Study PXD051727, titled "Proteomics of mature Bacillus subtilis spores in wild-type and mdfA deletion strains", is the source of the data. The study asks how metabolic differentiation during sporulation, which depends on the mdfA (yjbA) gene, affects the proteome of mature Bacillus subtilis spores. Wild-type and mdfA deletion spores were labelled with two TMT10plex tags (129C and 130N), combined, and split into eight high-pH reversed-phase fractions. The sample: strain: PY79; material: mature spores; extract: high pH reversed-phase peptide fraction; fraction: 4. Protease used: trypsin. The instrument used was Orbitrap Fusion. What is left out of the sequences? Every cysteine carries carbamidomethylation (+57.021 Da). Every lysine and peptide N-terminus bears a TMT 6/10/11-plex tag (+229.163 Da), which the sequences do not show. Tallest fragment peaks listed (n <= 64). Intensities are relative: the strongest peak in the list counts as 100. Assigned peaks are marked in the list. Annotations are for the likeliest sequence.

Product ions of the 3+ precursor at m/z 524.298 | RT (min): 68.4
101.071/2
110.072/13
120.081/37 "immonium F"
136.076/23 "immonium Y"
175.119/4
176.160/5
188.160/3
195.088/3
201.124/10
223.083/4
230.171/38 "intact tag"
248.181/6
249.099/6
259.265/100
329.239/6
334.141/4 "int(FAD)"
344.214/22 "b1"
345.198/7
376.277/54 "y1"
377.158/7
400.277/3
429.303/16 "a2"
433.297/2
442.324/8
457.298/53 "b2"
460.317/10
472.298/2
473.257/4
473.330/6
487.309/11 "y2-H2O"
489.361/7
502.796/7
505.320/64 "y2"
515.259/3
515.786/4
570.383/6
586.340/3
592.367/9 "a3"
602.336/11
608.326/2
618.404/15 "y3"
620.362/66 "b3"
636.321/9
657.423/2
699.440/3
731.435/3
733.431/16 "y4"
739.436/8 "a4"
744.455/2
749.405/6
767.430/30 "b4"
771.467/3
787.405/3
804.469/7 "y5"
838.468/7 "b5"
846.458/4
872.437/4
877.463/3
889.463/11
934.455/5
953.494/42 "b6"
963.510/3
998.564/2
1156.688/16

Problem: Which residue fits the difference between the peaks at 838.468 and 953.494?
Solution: The two peaks differ by 115.026; this matches aspartate (D), residue mass 115.027.

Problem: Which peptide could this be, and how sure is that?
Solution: NIYFADIEK (probable, 90%)